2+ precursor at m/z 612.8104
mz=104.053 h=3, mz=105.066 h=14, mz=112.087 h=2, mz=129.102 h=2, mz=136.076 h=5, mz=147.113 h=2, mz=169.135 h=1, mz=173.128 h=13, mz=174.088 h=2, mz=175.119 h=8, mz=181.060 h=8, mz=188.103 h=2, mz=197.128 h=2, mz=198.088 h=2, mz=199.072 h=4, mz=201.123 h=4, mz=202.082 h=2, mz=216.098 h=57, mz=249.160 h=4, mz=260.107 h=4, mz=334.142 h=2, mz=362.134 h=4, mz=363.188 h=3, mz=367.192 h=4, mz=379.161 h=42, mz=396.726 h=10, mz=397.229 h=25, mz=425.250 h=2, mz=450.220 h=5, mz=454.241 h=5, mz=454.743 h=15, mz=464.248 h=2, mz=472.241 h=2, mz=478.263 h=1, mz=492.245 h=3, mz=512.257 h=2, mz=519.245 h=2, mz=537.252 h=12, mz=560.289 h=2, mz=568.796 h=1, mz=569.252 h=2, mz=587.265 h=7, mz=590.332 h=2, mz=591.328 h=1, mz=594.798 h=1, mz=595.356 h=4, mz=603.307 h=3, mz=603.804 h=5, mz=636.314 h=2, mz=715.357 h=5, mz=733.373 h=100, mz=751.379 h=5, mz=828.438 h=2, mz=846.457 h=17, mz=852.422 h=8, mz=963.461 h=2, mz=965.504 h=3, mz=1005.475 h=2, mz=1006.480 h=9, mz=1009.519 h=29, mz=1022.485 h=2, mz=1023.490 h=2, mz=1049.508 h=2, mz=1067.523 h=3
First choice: SQYIPVSSTDK
Chance of being right: 99%
Next best: none
Molecular formula: C53H85N13O20 | Calculated monoisotopic mass: 1223.6034 Da | Intensity explained: 64% | Order not shown by the fragments: S1-Q2, T9-D10
Marked peaks: 733.373: y7, 216.098: b2, 379.161: b3, 1009.519: y9, 846.457: y8, 537.252: y5, 587.265: internal PVSSTD, 715.357: y7-H2O, 450.220: y4, 603.804: precursor-H2O++, 136.076: immonium Y, 362.134: b3-NH3, 367.192: y7++, 199.072: b2-NH3, 363.188: y3, 492.245: b4, 188.103: a2, 636.314: y6, 519.245: y5-H2O, 560.289: y10-H2O++, 197.128: internal PV, 129.102: y1-H2O, 147.113: y1, 464.248: a4, 472.241: internal PVSST, 198.088: b2-H2O, 169.135: internal PV-CO

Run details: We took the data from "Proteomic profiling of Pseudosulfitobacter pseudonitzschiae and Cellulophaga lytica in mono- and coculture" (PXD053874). Organisms in this study: Cellulophaga lytica and Pseudosulfitobacter pseudonitzschiae. Experimental condition: material: cells from agar colonies; medium: RMAR agar (1.2% agar). Protein digestion was performed with trypsin. Instrument used: Orbitrap Exploris 480. Fragmentation used: HCD.